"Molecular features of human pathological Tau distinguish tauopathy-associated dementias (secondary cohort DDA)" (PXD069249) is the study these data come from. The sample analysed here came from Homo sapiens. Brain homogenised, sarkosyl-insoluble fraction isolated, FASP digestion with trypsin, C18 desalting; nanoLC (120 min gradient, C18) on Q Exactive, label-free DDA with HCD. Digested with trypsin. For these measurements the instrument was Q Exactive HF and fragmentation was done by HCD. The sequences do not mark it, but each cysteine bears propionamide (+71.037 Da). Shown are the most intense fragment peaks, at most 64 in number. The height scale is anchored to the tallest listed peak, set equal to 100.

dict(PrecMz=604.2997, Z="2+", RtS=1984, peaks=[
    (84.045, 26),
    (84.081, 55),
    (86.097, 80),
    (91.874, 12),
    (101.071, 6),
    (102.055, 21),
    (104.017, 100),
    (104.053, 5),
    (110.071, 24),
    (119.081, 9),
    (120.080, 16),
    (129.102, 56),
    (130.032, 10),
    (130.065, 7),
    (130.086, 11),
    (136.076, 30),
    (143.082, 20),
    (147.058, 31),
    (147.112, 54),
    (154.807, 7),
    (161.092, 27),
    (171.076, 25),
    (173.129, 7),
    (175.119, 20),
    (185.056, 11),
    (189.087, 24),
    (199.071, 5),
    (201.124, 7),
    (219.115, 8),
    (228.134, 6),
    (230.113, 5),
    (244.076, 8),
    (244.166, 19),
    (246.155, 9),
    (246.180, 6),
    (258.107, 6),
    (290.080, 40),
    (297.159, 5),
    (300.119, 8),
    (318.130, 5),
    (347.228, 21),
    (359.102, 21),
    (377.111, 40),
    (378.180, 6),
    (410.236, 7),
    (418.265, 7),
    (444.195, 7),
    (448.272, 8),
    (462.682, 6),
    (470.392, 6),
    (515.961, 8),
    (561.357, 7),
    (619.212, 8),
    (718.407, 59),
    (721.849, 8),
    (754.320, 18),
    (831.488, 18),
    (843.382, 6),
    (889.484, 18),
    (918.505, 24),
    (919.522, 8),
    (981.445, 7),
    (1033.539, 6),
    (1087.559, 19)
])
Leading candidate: CDSLGSGVATVK (fairly confident, 90%)
Modifications: only the fixed ones
Elemental formula: C49H86N14O19S
Error: -5.5 ppm
Backbone bonds with an ion: 7 of 11
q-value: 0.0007
Protein's organism: Homo sapiens
Precursor neutral mass: 1206.585 Da
Residues whose order the peaks leave open: C1-D2, G5-V8
Explained peaks: 84.081 (immonium K-NH3), 86.097 (immonium L/I), 129.102 (y1-H2O), 130.086 (y1-NH3), 147.058 (a1), 147.112 (y1), 228.134 (int(GVA)), 246.180 (y2), 290.080 (b2), 347.228 (y3), 359.102 (b3-H2O), 377.111 (b3), 418.265 (y4), 718.407 (y8), 831.488 (y9)